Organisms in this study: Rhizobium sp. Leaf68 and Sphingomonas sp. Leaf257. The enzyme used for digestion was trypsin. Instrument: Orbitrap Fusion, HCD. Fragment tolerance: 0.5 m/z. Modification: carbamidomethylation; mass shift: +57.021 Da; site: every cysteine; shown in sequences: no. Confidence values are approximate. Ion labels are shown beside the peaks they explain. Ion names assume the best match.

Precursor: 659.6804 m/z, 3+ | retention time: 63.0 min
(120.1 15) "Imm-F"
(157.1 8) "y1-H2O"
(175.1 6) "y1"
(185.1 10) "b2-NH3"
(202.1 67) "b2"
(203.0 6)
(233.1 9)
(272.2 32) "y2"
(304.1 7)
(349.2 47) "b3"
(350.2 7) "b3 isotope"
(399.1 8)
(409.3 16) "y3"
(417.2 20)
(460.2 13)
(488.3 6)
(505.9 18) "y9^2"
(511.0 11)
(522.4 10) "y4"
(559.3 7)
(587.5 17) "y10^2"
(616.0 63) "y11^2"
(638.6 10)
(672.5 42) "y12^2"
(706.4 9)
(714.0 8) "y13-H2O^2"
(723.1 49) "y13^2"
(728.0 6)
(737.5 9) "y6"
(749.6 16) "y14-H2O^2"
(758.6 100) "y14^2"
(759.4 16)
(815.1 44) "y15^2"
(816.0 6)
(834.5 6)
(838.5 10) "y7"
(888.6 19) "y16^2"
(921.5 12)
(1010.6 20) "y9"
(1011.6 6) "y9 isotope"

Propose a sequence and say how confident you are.
SNFIATLGYGDTSKLHPR (prob. 0.99)

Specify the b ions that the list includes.
b2 and b3.